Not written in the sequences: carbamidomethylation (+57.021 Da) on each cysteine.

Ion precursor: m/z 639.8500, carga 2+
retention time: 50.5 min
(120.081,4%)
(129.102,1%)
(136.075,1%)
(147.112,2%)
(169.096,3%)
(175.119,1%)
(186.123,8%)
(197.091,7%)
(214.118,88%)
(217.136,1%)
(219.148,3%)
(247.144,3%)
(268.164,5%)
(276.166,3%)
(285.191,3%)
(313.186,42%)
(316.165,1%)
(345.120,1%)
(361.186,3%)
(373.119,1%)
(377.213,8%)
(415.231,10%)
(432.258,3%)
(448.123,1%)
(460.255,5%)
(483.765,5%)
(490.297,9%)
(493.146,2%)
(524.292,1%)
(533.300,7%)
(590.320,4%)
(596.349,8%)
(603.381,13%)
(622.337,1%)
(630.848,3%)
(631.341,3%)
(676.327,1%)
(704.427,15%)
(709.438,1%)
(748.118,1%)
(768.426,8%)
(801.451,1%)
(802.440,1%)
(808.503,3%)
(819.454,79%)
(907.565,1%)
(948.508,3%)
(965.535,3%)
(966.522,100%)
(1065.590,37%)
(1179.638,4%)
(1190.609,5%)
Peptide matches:
1. VNVFN(+0.98)TILTTR	90%
Mass error: -9.8 ppm
Matched intensity: 88%
Bond coverage: 10 of 10
From protein: Annexin A1 (ANXA1, P04083)
Protein positions: 218-228
Precursor neutral mass: 1277.685 Da
Fragment ions: 120.081 immonium F, 175.119 y1, 186.123 a2, 197.091 b2-NH3, 214.118 b2, 219.148 int VF-CO, 247.144 int VF, 276.166 y2, 285.191 a3, 313.186 b3, 361.186 int NVF, 377.213 y3, 432.258 a4, 460.255 b4, 483.765 y8^2, 490.297 y4, 524.292 y9-H2O^2, 533.300 y9^2, 590.320 y10^2, 603.381 y5, 630.848 p-H2O^2, 631.341 p-NH3^2, 676.327 b6, 704.427 y6, 801.451 y7-H2O, 819.454 y7, 948.508 y8-H2O, 966.522 y8, 1065.590 y9, 1179.638 y10

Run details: The sample comes from Homo sapiens. The data were collected using HCD fragmentation.